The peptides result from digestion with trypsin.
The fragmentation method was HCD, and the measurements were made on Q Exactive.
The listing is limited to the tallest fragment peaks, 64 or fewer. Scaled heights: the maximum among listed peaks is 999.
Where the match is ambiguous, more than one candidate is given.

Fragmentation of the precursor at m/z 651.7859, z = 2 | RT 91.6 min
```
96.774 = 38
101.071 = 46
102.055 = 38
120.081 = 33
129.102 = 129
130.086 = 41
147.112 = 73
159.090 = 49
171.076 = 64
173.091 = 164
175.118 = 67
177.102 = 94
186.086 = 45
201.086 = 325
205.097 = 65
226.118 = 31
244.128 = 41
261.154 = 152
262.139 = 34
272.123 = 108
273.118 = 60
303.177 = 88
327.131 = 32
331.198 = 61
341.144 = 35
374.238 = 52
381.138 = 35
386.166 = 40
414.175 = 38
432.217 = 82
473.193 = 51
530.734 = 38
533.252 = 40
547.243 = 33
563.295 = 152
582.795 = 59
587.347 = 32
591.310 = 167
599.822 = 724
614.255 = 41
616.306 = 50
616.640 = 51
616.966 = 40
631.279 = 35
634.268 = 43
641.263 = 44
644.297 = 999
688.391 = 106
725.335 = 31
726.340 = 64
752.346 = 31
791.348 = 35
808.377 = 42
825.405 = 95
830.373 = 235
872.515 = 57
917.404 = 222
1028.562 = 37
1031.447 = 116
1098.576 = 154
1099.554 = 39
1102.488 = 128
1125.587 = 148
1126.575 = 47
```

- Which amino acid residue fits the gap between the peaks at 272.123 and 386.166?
  Difference 114.043, in line with asparagine (N) (residue mass 114.043).

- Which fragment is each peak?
    175.12 y1
  303.18 y2
  432.22 y3
  547.24 y4
  644.30 y5
  830.37 y6
  917.40 y7
  1031.45 y8
  1102.49 y9
  201.09 b2
  272.12 b3
  386.17 b4
  473.19 b5
  641.26 b6-H2O
  173.09 a2
  244.13 a3
  186.09 int. AN
  273.12 int. ANS
  101.07 immonium Q
  102.06 immonium E
  159.09 immonium W

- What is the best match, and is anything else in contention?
  AEANSWPDEQR [99%]

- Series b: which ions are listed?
  b2, b3, b4 and b5.

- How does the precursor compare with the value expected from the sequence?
  Error -4.9 ppm vs. calculated m/z 651.7891.